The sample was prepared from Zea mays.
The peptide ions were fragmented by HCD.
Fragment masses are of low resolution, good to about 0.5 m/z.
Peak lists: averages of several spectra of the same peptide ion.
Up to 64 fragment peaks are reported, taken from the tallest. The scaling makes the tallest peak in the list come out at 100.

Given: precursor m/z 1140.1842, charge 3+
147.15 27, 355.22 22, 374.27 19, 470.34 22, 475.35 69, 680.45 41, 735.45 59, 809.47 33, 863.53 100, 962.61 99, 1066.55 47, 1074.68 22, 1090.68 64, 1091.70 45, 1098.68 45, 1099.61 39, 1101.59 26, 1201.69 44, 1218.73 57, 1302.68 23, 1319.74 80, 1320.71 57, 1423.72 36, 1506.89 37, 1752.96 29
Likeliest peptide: TGYKDDEGAENELSFQEWTQQVQEMLNTK
How sure: very likely
Modified residues: none
Calculated monoisotopic mass: 3417.5307 Da
Bond coverage: 11 of 28
Assignments:
  147.15 y1
  475.35 y4
  680.45 b6
  735.45 y6
  809.47 b7
  863.53 y7
  962.61 y8
  1066.55 b10
  1090.68 y9
  1091.70 y9+i
  1201.69 y10-NH3
  1218.73 y10
  1302.68 y11-NH3
  1319.74 y11
  1320.71 y11+i